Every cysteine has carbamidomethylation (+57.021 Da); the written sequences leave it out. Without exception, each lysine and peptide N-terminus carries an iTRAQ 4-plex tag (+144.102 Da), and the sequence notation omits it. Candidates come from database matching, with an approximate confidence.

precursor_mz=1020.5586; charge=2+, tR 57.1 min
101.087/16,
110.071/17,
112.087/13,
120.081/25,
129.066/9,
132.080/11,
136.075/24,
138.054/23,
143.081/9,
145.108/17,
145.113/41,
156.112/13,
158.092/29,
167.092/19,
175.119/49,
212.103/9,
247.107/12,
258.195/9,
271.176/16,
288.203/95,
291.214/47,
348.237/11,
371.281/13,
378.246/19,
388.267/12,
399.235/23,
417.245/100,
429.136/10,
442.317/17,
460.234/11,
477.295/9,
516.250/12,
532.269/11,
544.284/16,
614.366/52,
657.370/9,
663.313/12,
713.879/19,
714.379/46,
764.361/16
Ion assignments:
112.087	imm. R-NH3
129.066	AG internal
136.075	imm. Y
145.108	cleaved tag
158.092	y1-NH3
175.119	y1
258.195	b1
271.176	y2-NH3
288.203	y2
371.281	b2
399.235	y3-H2O
417.245	y3
442.317	b3
532.269	y4
614.366	b5
663.313	y5
713.879	y10++
764.361	y6
Rank 1: ILAGDKNYITMDELR (prob. 99%)
Modifications: only the fixed ones; Calculated monoisotopic mass: 2039.0965 Da; Share of listed intensity explained: 57%; Bonds covered: 10 of 14; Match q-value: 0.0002; Source protein: Alpha-actinin-1 (ACTN1, P12814); Protein positions: 835-849; Precursor neutral mass: 2039.103 Da; Residues whose order the peaks leave open: G4-D5, K6-I9

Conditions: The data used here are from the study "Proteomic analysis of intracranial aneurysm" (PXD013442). This sample is of Homo sapiens origin. The sample: material: brain vessel tissue; groups in itraq mix: control and three intracranial aneurysm subgroups (pooled). Enzyme used for proteolysis: trypsin. MS instrument: LTQ Orbitrap | fragmentation: HCD.